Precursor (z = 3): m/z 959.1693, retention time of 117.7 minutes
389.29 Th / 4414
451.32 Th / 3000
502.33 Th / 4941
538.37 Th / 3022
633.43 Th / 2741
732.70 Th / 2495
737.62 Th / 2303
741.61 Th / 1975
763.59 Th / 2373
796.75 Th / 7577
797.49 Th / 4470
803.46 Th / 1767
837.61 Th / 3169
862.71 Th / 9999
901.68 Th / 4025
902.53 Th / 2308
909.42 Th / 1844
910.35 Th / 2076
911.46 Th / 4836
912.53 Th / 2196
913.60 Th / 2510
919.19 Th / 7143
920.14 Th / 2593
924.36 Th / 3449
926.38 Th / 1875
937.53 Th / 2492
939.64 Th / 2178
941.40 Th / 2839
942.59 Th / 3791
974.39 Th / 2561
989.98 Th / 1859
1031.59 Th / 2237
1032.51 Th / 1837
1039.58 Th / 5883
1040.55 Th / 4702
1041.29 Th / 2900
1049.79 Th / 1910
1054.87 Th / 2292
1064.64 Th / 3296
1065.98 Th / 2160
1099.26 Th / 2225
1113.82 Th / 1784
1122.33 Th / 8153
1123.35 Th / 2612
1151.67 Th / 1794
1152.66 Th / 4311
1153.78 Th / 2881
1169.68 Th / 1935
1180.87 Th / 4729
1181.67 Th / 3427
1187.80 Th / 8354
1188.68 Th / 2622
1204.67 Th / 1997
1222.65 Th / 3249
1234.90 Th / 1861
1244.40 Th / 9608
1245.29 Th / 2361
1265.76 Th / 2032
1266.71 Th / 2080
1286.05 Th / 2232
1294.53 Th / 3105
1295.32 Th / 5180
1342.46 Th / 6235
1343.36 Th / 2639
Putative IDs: {"(tmtpro)-TISESELSASATELLQDYMLTLR": "99%"}
Modifications: a TMTpro tag on the N-terminus | Molecular formula: C118[13C]7H208N28[15N]2O44S | Backbone bonds with an ion: 12 of 22 | Protein's organism: Homo sapiens | Residues whose order the peaks leave open: T1-L7, S10-T12, D17-Y18, L22-R23
Peak annotations: 389.29 [y3]; 502.33 [y4]; 633.43 [y5]; 741.61 [b12 2+]; 862.71 [b14 2+]; 911.46 [y7]; 912.53 [y7 isotope]; 919.19 [b15 2+]; 1031.59 [b17-H2O 2+]; 1039.58 [y8]; 1064.64 [b7]; 1122.33 [b18 2+]; 1151.67 [b8]; 1152.66 [y9]; 1153.78 [y9 isotope]; 1187.80 [b19 2+]; 1204.67 [b9-H2O]; 1222.65 [b9]; 1244.40 [b20 2+]; 1265.76 [y10]; 1294.53 [b21 2+]; 1342.46 [b22-H2O 2+]

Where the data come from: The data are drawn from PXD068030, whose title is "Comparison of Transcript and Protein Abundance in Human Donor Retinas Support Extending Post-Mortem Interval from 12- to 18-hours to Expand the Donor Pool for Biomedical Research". Sample from Homo sapiens. Sample details: material: retina (macular punch inferior to fovea); mixed in multiplex: post-mortem interval 12 h and 18 h, 7 donors; fraction: high pH fraction 29% acetonitrile. Peptides were generated by digestion with trypsin. How were the spectra acquired? On Orbitrap Eclipse, using CID. Fragment m/z values are accurate only to about 0.5.